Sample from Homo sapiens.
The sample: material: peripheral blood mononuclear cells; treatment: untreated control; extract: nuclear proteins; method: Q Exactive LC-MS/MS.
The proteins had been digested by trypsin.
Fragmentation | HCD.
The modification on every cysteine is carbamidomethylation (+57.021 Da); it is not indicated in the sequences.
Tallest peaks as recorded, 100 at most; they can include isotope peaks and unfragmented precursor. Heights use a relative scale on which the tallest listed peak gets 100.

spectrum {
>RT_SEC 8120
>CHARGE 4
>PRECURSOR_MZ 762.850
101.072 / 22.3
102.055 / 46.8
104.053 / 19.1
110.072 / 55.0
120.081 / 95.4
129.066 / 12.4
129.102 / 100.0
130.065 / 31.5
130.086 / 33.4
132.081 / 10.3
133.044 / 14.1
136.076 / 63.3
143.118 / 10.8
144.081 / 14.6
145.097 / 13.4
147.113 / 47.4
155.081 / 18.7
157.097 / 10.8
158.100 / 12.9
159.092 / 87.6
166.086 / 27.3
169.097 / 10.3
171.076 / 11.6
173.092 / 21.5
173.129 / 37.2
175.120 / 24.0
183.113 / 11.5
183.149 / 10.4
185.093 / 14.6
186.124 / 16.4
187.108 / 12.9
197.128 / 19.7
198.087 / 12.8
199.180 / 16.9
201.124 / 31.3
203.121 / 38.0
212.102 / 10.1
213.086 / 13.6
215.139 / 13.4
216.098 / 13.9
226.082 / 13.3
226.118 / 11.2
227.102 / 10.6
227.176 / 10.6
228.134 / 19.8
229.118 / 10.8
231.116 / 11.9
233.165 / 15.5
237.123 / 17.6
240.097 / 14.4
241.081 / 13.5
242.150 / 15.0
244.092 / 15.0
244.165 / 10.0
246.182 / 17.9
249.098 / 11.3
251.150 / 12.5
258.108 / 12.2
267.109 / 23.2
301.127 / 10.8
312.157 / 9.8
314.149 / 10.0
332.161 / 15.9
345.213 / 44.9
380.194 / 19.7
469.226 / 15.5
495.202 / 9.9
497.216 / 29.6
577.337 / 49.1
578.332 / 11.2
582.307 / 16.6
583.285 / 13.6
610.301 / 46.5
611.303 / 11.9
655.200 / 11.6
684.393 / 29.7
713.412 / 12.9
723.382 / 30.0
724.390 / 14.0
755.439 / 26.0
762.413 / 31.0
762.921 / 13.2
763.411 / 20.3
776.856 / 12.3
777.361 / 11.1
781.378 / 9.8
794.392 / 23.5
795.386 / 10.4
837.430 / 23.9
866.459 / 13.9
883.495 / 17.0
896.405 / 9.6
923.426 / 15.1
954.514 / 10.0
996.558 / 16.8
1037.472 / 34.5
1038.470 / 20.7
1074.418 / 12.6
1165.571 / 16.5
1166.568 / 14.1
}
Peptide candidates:
1. MVEHILNTEENWNSWKNEGCPSFVK (90%)
Mods: only the fixed ones
Formula: C134H198N36O42S2
Calculated mass: 3047.3906 Da
Species: Homo sapiens
Neutral mass: 3047.371 Da
Residues whose order the peaks leave open: M1-V2, E3-H4, T8-W12, N13-W15, G19-C20, P21-S22
What each peak is:
ion	m/z
immonium E	102.055
immonium M	104.053
immonium H	110.072
immonium F	120.081
y1-H2O+	129.102
y1-NH3+	130.086
immonium C(cam)	133.044
y1+	147.113
immonium W	159.092
y3++	197.128
a2+	203.121
b2+	231.116
y2+	246.182
a3+	332.161
internal EHI	380.194
a4+	469.226
b4+	497.216
y5+	577.337
a5+	582.307
y10++	583.285
b5+	610.301
b5+ 13C	611.303
b6+	723.382
b6+ 13C	724.390
y13++	776.856
y13++ 13C	777.361
y7+	794.392
b7+	837.430
y8+	923.426
y9+	1037.472
y9+ 13C	1038.470
y10+	1165.571
y10+ 13C	1166.568